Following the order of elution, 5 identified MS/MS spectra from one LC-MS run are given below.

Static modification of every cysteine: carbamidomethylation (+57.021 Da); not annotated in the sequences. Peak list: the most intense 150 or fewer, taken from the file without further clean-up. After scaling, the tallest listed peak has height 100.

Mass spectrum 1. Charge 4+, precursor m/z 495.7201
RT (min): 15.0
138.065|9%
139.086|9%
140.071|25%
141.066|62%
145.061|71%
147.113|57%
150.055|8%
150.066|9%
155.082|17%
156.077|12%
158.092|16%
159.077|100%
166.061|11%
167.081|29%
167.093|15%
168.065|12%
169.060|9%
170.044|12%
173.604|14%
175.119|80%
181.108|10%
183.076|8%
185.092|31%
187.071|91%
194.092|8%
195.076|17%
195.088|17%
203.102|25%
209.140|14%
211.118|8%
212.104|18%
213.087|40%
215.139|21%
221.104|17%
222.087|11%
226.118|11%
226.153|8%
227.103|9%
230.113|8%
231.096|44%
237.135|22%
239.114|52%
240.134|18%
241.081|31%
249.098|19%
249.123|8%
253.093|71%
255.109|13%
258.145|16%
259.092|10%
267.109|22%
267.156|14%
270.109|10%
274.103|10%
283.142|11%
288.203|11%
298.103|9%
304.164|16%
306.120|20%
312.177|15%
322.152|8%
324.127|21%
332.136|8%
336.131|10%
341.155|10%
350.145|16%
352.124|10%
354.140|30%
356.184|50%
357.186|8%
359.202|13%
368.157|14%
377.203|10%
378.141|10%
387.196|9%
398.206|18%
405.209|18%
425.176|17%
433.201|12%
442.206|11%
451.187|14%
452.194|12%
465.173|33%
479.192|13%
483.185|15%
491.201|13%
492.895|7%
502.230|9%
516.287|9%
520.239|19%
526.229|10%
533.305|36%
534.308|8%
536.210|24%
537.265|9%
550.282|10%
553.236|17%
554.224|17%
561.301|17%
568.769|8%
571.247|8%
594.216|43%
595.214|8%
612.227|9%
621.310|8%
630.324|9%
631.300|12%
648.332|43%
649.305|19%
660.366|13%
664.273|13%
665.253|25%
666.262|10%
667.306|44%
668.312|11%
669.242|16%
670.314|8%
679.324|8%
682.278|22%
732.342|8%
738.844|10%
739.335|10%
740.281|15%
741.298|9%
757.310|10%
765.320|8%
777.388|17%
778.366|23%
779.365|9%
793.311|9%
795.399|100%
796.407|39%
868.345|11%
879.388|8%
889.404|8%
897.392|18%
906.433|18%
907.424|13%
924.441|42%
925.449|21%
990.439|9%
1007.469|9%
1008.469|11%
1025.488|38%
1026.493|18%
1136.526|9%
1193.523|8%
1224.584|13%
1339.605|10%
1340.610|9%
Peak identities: 145.061 -> b2, 147.113 -> y1, 258.145 -> y2-H2O, 267.156 -> y4++, 274.103 -> b3, 336.131 -> internal-THD-H2O, 350.145 -> internal-ETH-H2O, 354.140 -> internal-THD, 368.157 -> internal-ETH, 377.203 -> y3, 387.196 -> internal-RTE, 398.206 -> y6++, 425.176 -> internal-THDA, 483.185 -> internal-ETHD, 492.895 -> y12+++, 533.305 -> y4, 534.308 -> y4 iso1, 568.769 -> y9-NH3++, 630.324 -> y5-H2O, 631.300 -> y5-NH3, 648.332 -> y5, 670.314 -> y11++, 738.844 -> y12++, 777.388 -> y6-H2O, 778.366 -> y6-NH3, 779.365 -> y6-NH3 iso1, 795.399 -> y6, 796.407 -> y6 iso1, 906.433 -> y7-H2O, 907.424 -> y7-NH3, 924.441 -> y7, 925.449 -> y7 iso1, 990.439 -> precursor++, 1008.469 -> y8-NH3, 1025.488 -> y8, 1026.493 -> y8 iso1, 1136.526 -> y9-NH3, 1224.584 -> y10, 1339.605 -> y11, 1340.610 -> y11 iso1
Putative peptide: SGEETHDAQTEFDRTEK, probability 0.99
Intensity explained: 30% | Bonds covered: 12 of 16 | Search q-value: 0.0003

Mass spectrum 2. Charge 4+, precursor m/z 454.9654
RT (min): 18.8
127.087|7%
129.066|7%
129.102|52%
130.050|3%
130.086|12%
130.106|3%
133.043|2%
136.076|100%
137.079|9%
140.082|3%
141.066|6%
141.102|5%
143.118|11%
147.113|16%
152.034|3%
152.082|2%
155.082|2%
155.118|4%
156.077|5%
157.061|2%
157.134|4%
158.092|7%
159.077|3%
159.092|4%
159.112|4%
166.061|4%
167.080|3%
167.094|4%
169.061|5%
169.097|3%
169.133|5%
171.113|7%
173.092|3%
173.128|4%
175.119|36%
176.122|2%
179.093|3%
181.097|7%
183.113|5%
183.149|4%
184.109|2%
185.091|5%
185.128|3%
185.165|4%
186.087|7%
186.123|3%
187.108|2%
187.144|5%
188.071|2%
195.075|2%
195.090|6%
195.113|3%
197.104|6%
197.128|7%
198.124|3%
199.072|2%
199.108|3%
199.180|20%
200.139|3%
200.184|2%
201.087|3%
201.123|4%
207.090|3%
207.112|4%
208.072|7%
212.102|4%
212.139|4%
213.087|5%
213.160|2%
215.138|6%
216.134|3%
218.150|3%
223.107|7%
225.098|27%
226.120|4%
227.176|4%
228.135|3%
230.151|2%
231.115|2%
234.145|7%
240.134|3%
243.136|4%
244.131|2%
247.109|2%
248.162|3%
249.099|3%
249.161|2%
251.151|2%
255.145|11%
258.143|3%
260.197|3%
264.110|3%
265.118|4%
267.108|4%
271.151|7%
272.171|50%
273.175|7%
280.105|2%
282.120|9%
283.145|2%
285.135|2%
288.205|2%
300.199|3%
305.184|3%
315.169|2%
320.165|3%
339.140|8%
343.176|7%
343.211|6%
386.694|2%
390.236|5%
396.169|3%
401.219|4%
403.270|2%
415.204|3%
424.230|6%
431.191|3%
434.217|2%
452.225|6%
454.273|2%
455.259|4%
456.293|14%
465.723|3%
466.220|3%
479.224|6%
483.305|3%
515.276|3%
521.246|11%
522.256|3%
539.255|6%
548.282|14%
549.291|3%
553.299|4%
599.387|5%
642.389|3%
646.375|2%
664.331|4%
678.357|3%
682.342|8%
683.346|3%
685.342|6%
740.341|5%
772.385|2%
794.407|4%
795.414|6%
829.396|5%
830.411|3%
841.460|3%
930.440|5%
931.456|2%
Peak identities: 136.076 -> Y immonium, 137.079 -> Y immonium iso1, 141.066 -> internal-TG-H2O, 143.118 -> internal-GL-CO, 158.092 -> y1-NH3, 159.077 -> internal-TG, 171.113 -> internal-GL, 173.128 -> internal-LS-CO, 175.119 -> y1, 176.122 -> y1 iso1, 183.113 -> internal-LS-H2O, 186.087 -> internal-GQ, 197.104 -> a2, 201.123 -> internal-LS, 207.090 -> b2-H2O, 225.098 -> b2, 228.135 -> internal-GGL, 240.134 -> internal-GLS-H2O, 255.145 -> y2-NH3, 258.143 -> internal-GLS, 264.110 -> b3-H2O, 272.171 -> y2, 273.175 -> y2 iso1, 282.120 -> b3, 285.135 -> internal-HF, 315.169 -> internal-GGLS, 339.140 -> b4, 343.176 -> y5++, 386.694 -> y6++, 401.219 -> y3, 415.204 -> y7++, 424.230 -> a5, 434.217 -> b5-H2O, 452.225 -> b5, 465.723 -> y8++, 466.220 -> y8++ iso1, 521.246 -> b6-H2O, 539.255 -> b6, 548.282 -> y4, 549.291 -> y4 iso1, 685.342 -> y5, 829.396 -> y7, 930.440 -> y8
Putative peptide: SHGGLSYGQTGSHFEPR, probability 0.99
Intensity explained: 46% | Bonds covered: 13 of 16 | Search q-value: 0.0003

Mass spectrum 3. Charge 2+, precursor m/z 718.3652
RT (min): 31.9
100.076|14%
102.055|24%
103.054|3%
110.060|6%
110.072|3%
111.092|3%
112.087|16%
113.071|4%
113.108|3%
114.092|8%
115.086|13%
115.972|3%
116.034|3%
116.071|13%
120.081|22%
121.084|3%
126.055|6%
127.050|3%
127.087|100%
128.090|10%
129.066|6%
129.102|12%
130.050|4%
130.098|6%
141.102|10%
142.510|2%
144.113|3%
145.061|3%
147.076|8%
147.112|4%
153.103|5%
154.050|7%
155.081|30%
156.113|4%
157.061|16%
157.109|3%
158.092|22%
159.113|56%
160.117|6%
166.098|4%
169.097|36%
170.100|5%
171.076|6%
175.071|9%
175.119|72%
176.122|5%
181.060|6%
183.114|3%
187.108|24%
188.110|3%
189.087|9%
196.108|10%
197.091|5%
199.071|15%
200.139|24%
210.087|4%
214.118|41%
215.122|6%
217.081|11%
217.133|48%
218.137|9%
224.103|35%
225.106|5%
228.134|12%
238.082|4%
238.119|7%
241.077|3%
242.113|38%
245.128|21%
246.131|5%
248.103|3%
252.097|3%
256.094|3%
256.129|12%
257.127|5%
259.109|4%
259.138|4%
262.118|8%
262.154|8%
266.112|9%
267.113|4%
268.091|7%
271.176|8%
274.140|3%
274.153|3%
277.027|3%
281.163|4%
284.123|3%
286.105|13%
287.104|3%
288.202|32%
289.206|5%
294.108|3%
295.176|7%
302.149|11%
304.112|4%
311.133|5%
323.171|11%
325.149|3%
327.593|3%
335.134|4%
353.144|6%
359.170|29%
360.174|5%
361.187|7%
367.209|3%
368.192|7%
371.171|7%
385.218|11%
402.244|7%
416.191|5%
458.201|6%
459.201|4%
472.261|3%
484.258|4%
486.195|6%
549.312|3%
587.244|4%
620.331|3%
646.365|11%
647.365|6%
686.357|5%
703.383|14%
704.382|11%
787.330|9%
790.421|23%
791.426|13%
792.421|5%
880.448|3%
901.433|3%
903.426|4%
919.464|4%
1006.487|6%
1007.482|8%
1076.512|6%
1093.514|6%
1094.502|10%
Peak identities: 102.055 -> E immonium, 112.087 -> R-NH3 immonium, 120.081 -> F immonium, 121.084 -> F immonium iso1, 157.109 -> y1-H2O, 158.092 -> y1-NH3, 175.119 -> y1, 176.122 -> y1 iso1, 224.103 -> internal-SGP-H2O, 225.106 -> internal-SGP-H2O iso1, 242.113 -> internal-SGP, 256.129 -> internal-SVS-H2O, 271.176 -> y2-NH3, 274.140 -> internal-SVS, 286.105 -> internal-SSE-H2O, 288.202 -> y2, 289.206 -> y2 iso1, 302.149 -> internal-GPF, 304.112 -> internal-SSE, 359.170 -> internal-PFN, 360.174 -> internal-PFN iso1, 385.218 -> y3-NH3, 402.244 -> y3, 416.191 -> internal-GPFN, 549.312 -> y4, 646.365 -> y5, 647.365 -> y5 iso1, 686.357 -> y6-NH3, 703.383 -> y6, 704.382 -> y6 iso1, 790.421 -> y7, 791.426 -> y7 iso1, 901.433 -> y8-H2O, 919.464 -> y8, 1006.487 -> y9, 1076.512 -> y10-NH3, 1093.514 -> y10
Putative peptide: RSVSSESGPFNLR, probability 0.99
Intensity explained: 35% | Bonds covered: 10 of 12 | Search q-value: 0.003

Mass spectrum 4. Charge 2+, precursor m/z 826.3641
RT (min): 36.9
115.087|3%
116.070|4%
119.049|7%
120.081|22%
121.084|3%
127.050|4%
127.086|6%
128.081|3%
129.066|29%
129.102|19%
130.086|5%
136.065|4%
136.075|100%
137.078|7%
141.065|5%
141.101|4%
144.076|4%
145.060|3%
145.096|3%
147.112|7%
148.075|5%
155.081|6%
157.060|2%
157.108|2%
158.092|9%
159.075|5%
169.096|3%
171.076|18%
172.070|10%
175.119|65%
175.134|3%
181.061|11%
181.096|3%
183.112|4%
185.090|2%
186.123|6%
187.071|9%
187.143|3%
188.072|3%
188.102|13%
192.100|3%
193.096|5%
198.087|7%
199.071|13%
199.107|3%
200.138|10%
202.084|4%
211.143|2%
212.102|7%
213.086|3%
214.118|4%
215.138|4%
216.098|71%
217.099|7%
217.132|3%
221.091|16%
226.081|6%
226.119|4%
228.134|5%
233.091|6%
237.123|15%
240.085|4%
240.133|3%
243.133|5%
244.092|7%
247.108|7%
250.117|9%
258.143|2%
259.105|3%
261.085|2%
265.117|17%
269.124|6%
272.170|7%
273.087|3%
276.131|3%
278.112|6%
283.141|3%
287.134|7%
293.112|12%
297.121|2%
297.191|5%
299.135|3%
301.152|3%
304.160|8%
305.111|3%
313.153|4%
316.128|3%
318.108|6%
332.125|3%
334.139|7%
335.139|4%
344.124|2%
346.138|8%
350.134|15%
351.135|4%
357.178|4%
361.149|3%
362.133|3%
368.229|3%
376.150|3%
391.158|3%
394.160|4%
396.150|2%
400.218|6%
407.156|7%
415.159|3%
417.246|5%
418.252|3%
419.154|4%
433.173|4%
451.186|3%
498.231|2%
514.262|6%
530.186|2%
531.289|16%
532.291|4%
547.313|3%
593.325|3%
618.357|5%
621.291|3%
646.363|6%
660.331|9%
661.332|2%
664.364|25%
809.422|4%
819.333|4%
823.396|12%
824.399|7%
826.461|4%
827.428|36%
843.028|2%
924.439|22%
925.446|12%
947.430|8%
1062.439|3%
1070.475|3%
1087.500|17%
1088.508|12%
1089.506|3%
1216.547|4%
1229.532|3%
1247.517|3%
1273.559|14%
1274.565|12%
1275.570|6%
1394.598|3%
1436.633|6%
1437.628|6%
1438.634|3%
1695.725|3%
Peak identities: 136.075 -> Y immonium, 137.078 -> Y immonium iso1, 157.108 -> y1-H2O, 158.092 -> y1-NH3, 159.075 -> internal-GE-CO, 175.119 -> y1, 187.071 -> internal-GE, 188.072 -> internal-GE iso1, 188.102 -> a2, 193.096 -> internal-YG-CO, 198.087 -> b2-H2O, 199.071 -> b2-NH3, 200.138 -> internal-NL-CO, 215.138 -> internal-LE-CO, 216.098 -> b2, 217.099 -> b2 iso1, 221.091 -> internal-YG, 226.081 -> internal-EN-H2O, 228.134 -> internal-NL, 237.123 -> internal-YT-CO, 243.133 -> internal-LE, 244.092 -> internal-EN, 247.108 -> internal-YT-H2O, 250.117 -> internal-NY-CO, 265.117 -> internal-YT, 278.112 -> internal-NY, 287.134 -> y2-NH3, 293.112 -> internal-EY, 304.160 -> y2, 332.125 -> internal-YGE-H2O, 350.134 -> internal-YGE, 351.135 -> internal-YGE iso1, 357.178 -> internal-ENL, 361.149 -> b3-H2O, 362.133 -> b3-NH3, 376.150 -> internal-EYT-H2O, 394.160 -> internal-EYT, 400.218 -> y3-NH3, 407.156 -> internal-YEN, 417.246 -> y3, 418.252 -> y3 iso1, 419.154 -> b4-NH3, 514.262 -> y4-NH3, 531.289 -> y4, 532.291 -> y4 iso1, 660.331 -> y5, 661.332 -> y5 iso1, 823.396 -> y6, 824.399 -> y6 iso1, 924.439 -> y7, 925.446 -> y7 iso1, 1070.475 -> y8-NH3, 1087.500 -> y8, 1088.508 -> y8 iso1, 1089.506 -> y8 iso2, 1216.547 -> y9, 1273.559 -> y10, 1274.565 -> y10 iso1, 1275.570 -> y10 iso2, 1436.633 -> y11, 1437.628 -> y11 iso1, 1438.634 -> y11 iso2
Putative peptide: TNYGEYTYENLER, probability 0.99
Intensity explained: 59% | Bonds covered: 11 of 12 | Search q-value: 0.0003

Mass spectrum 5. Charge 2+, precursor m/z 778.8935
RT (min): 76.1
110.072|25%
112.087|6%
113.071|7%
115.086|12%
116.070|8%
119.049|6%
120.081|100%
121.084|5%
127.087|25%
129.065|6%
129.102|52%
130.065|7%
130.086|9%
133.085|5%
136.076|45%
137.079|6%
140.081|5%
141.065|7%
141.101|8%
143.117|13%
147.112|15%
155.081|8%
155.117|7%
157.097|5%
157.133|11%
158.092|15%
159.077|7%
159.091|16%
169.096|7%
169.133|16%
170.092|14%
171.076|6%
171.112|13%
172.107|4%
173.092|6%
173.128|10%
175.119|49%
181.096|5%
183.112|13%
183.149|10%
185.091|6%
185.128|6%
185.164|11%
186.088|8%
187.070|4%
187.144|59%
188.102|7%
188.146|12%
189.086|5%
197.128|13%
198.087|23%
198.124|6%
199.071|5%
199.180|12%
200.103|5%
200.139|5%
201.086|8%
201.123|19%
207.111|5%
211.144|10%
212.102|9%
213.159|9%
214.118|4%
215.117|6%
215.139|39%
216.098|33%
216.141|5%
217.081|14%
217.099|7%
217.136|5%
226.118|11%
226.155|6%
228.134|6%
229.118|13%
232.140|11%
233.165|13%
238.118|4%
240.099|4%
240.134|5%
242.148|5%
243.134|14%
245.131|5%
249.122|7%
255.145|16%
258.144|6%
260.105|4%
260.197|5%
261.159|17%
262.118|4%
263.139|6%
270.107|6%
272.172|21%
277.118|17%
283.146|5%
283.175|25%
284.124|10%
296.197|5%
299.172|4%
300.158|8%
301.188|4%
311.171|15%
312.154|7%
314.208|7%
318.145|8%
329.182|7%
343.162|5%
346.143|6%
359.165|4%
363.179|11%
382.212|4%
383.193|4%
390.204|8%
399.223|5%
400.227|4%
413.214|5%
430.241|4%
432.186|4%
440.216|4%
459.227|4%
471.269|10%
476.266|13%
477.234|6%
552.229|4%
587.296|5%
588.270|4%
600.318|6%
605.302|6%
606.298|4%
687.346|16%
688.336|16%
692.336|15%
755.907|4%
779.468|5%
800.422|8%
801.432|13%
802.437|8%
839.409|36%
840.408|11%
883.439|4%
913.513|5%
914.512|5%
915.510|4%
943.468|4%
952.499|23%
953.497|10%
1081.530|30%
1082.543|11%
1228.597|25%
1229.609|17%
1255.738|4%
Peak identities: 112.087 -> R-NH3 immonium, 120.081 -> F immonium, 121.084 -> F immonium iso1, 158.092 -> y1-NH3, 175.119 -> y1, 188.102 -> a3, 198.087 -> b3-H2O, 215.117 -> y2-NH3, 216.098 -> b3, 217.099 -> b3 iso1, 232.140 -> y2, 301.188 -> a4, 311.171 -> b4-H2O, 329.182 -> b4, 363.179 -> y3, 390.204 -> internal-LFE, 476.266 -> y4, 477.234 -> internal-EIFS, 587.296 -> y5-H2O, 588.270 -> y5-NH3, 605.302 -> b6, 606.298 -> y10-NH3++, 692.336 -> y6, 839.409 -> y7, 840.408 -> y7 iso1, 952.499 -> y8, 953.497 -> y8 iso1, 1081.530 -> b10, 1082.543 -> b10 iso1, 1228.597 -> y10, 1229.609 -> y10 iso1
Putative peptide: GGTLFEIFSELMGR, probability 0.99
Intensity explained: 31% | Bonds covered: 9 of 13 | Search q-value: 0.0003

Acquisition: Protease: trypsin. Fragmented using HCD.